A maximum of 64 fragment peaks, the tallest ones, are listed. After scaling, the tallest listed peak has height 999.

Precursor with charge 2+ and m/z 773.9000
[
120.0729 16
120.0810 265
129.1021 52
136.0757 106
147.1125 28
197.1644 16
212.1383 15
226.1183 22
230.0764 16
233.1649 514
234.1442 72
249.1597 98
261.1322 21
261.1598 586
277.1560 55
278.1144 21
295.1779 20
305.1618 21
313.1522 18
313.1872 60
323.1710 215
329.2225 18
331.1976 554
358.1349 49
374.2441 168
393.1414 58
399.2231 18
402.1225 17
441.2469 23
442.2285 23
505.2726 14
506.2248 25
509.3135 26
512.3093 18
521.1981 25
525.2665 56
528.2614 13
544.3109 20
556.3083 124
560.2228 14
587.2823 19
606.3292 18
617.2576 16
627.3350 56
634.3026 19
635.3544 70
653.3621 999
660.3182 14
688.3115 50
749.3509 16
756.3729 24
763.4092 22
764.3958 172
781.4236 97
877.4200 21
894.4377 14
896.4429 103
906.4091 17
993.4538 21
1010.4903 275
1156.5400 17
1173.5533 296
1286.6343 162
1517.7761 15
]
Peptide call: FLLYNDQPPQPSK - near certain, 99%
Modifications: none; Precursor mass error: +1.7 ppm; Matched intensity: 91%; Organism: Homo sapiens; Order taken from the database: F1-L2, P9-Q10
Assignments: y6 at 653.3621; b2 at 261.1598; y3 at 331.1976; a2 at 233.1649; y10 at 1173.5533; y9 at 1010.4903; Imm-F at 120.0810; int. QPP at 323.1710; y7-NH3 at 764.3958; b3 at 374.2441; y11 at 1286.6343; y5 at 556.3083; Imm-Y at 136.0757; y8 at 896.4429; int. LY-CO at 249.1597; y7 at 781.4236; y2 at 234.1442; y6-H2O at 635.3544; y3-H2O at 313.1872; int. YND at 393.1414; int. LY at 277.1560; y1-H2O at 129.1021; int. NDQ at 358.1349; y1 at 147.1125; int. YNDQ at 521.1981; int. LYND at 506.2248; y4-NH3 at 442.2285; y4-H2O at 441.2469; y7-H2O at 763.4092; int. QP at 226.1183; int. YN at 278.1144; y9-NH3 at 993.4538; b7-NH3 at 877.4200; y10++ at 587.2823; int. QPS at 313.1522; y10-NH3 at 1156.5400; b6-NH3 at 749.3509; int. ND at 230.0764; b7 at 894.4377

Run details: Sample from Homo sapiens. Peptide fragmentation: HCD.